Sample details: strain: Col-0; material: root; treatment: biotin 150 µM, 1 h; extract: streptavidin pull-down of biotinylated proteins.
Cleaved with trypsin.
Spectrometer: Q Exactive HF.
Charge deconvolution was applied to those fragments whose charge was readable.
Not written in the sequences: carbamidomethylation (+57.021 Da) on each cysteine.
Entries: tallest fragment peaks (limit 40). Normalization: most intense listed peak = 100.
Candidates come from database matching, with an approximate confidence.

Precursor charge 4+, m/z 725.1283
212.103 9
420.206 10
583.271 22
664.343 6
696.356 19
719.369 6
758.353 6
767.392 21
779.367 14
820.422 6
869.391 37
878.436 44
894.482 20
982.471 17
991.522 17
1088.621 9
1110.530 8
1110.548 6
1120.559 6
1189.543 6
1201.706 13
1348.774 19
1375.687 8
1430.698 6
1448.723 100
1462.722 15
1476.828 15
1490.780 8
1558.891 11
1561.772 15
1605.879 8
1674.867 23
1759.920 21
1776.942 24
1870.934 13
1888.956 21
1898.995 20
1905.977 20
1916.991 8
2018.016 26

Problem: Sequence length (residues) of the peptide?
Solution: It contains 25 residues.

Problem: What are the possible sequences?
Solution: VQFHNDQIQLLVSHETQLAIYDASK
Chance of being right: 99%

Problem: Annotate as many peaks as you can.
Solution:
420.206 y4
583.271 y5
696.356 y6
767.392 y7
1375.687 y12
1462.722 y13
1561.772 y14
1674.867 y15
894.482 y16++
869.391 b7
982.471 b8
1110.530 b9
2018.016 b17
991.522 y9-NH3
1898.995 y17-NH3